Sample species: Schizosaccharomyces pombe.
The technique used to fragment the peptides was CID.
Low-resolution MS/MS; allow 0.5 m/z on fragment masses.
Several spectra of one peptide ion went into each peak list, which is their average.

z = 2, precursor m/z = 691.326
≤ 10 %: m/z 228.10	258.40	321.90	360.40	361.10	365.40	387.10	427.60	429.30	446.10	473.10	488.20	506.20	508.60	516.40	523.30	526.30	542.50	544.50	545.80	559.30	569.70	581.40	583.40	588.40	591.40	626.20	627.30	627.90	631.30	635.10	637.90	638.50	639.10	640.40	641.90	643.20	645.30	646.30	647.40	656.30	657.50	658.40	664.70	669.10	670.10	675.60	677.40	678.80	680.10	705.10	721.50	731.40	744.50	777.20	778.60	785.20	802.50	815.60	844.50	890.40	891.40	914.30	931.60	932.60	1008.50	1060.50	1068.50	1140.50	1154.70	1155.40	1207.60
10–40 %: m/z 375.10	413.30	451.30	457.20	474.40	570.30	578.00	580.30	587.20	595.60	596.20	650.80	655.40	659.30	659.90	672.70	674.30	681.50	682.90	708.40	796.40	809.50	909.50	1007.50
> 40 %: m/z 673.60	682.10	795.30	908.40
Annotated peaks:
  451.30 y3 +EM[Oxidation]R
  580.30 y4 +E
  708.40 y5 +Q
  795.30 y6 +S
  908.40 y7 +L
  1007.50 y8 +V
  1154.70 y9 +M[Oxidation]
  578.00 y9++
  228.10 b2 +LN
  375.10 b3 +M[Oxidation]
  474.40 b4 +V
  587.20 b5 +L
  674.30 b6 +S
  802.50 b7 +Q
  931.60 b8 +E
  1060.50 b9 +E
  1207.60 b10 +M[Oxidation]
  890.40 y7-H2O
  891.40 y7-NH3
  457.20 b4-NH3
  570.30 b5-NH3
  559.30 a5
  646.30 a6
  682.10 precursor-H2O++
  581.40 y4 M+1
  796.40 y6 M+1
  909.50 y7 M+1
  932.60 b8 M+1
  1008.50 y8 M+1
Putative peptide: LNM[Oxidation]VLSQEEM[Oxidation]R
Conf.: 99%
Lower-ranked matches: nothing close
Molecular formula: C55H96N16O21S2
Share of listed intensity explained: 47%
Cleavages seen: 9 of 10
Source protein: Uncharacterized protein C1450.03 (SPCC1450.03, Q9Y7N1)
Taxon: Schizosaccharomyces pombe